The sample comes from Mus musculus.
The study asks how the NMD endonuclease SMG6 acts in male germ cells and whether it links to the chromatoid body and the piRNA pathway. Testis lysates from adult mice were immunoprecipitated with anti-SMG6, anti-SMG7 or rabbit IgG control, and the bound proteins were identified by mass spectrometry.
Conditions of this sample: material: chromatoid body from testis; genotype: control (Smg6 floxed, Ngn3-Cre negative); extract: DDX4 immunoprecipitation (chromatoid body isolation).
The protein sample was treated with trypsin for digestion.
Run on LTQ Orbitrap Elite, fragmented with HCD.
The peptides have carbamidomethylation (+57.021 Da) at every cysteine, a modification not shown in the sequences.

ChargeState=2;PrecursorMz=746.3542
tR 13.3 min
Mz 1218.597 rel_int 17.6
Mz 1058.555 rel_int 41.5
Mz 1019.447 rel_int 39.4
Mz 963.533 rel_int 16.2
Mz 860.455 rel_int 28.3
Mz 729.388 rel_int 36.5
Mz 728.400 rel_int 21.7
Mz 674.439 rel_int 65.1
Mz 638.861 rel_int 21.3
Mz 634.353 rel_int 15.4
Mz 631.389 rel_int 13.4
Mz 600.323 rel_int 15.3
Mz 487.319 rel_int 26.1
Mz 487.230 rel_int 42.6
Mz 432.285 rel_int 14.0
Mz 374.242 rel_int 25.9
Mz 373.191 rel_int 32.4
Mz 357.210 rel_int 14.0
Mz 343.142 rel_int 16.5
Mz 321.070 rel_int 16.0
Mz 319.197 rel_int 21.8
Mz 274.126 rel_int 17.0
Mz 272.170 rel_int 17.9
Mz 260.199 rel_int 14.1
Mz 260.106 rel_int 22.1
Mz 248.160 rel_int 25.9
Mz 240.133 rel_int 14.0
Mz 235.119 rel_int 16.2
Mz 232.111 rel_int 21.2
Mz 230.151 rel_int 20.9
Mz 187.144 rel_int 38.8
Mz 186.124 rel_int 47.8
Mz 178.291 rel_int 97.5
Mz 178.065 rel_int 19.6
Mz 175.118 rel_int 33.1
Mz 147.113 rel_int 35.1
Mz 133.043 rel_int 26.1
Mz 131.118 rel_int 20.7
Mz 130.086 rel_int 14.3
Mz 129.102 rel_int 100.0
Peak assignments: 129.102 (y1-H2O), 1058.555 (y9), 147.113 (y1), 860.455 (y7), 133.043 (imm. C(cam)), 1218.597 (y10), 274.126 (b2), 130.086 (y1-NH3), 260.199 (y2)
Putative peptide: ICCPTPDMEKIK
How sure: very likely
Runners-up: none in contention
Modifications: only the fixed ones
Chemical formula: C62H106N16O20S3
Calculated monoisotopic mass: 1490.6931 Da
Share of listed intensity explained: 26%
Bonds covered: 5 of 11
Measured neutral mass: 1490.694 Da